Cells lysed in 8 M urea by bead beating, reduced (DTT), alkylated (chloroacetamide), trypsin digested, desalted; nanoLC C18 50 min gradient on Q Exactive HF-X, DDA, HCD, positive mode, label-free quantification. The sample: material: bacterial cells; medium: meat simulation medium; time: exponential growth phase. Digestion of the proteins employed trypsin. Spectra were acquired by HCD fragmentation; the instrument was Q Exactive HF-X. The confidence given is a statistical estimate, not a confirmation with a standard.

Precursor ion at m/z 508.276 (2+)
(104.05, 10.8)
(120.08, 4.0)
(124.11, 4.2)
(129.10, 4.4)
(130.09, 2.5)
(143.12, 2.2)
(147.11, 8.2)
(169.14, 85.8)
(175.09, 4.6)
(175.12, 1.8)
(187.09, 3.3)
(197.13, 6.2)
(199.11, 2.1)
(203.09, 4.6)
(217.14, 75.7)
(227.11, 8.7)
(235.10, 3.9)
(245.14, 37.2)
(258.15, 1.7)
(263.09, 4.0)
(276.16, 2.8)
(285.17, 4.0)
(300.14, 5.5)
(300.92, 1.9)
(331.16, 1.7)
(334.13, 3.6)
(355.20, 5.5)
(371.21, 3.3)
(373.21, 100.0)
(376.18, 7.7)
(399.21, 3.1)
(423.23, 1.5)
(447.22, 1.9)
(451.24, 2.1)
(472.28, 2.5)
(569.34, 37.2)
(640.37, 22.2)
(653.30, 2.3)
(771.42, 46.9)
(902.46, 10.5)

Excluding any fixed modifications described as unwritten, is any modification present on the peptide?
No, there is none to report.

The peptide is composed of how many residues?
Its length is 9 residues.

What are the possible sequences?
LMMAPVPEK (0.99)

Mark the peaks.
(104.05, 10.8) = imm M
(120.08, 4.0) = ?
(124.11, 4.2) = ?
(129.10, 4.4) = y1-H2O
(130.09, 2.5) = y1-NH3
(143.12, 2.2) = ?
(147.11, 8.2) = y1
(169.14, 85.8) = PV-CO internal
(175.09, 4.6) = MA-CO internal
(175.12, 1.8) = ?
(187.09, 3.3) = ?
(197.13, 6.2) = PV internal
(199.11, 2.1) = PE-CO internal
(203.09, 4.6) = MA internal
(217.14, 75.7) = a2
(227.11, 8.7) = PE internal
(235.10, 3.9) = MM-CO internal
(245.14, 37.2) = b2
(258.15, 1.7) = y2-H2O
(263.09, 4.0) = MM internal
(276.16, 2.8) = y2
(285.17, 4.0) = y5++
(300.14, 5.5) = MAP internal
(300.92, 1.9) = ?
(331.16, 1.7) = ?
(334.13, 3.6) = MMA internal
(355.20, 5.5) = y3-H2O
(371.21, 3.3) = ?
(373.21, 100.0) = y3
(376.18, 7.7) = b3
(399.21, 3.1) = MAPV internal
(423.23, 1.5) = PVPE internal
(447.22, 1.9) = b4
(451.24, 2.1) = ?
(472.28, 2.5) = y4
(569.34, 37.2) = y5
(640.37, 22.2) = y6
(653.30, 2.3) = ?
(771.42, 46.9) = y7
(902.46, 10.5) = y8

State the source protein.
Branched-chain-amino-acid aminotransferase (KIJ07_06400, A0ABS7V4S2, Leuconostoc gelidum), residues 95 to 103; number of other genes with the same peptide: 2.

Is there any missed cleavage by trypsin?
Missed sites: 0.

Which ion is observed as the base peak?
The peak at m/z 373.21 is assigned to y3, which represents the last 3 residues (PEK), charge 1+.

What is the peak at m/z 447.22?
At m/z 447.22: b4, corresponding to the first 4 residues (LMMA), charge 1+.